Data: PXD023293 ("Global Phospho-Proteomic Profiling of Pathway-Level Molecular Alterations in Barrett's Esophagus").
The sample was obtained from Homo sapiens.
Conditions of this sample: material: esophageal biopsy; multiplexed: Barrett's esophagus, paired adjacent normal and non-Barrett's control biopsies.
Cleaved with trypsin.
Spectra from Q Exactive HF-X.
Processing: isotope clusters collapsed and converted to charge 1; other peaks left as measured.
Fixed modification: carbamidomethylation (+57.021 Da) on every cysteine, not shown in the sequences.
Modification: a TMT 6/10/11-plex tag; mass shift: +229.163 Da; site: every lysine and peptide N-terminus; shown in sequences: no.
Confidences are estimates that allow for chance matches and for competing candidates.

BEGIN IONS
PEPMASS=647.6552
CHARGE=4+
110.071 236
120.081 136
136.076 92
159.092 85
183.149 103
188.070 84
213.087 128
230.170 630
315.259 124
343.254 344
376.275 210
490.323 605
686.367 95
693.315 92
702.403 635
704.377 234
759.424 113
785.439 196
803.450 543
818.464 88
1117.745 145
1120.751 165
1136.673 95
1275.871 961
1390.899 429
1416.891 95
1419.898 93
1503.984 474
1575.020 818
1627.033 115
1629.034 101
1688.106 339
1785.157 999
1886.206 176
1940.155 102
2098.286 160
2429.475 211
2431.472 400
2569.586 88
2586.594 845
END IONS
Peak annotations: y1+ at 376.275 | y5+ at 1275.871 | y6+ at 1390.899 | y7+ at 1503.984 | y8+ at 1575.020 | y9+ at 1688.106 | y10+ at 1785.157 | y11+ at 1886.206 | y13+ at 2098.286 | b1+ at 343.254 | b2+ at 490.323 | b4+ at 702.403 | b5+ at 803.450 | b5-H2O+ at 785.439 | a1+ at 315.259 | int PD at 213.087 | immonium F at 120.081 | tag ion at 230.170
Proposed peptides:
1) LFPDTPLALDANKKK [confident, 99%]
Calculated monoisotopic mass: 2586.5920 Da; Matched intensity: 68%; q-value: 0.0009; Protein match: Interleukin enhancer-binding factor 3 (ILF3, Q12906); Position in protein: 588-602; Species: Homo sapiens; Neutral mass: 2586.592 Da; Order not fixed by the main ion series: P3-D4, A11-K14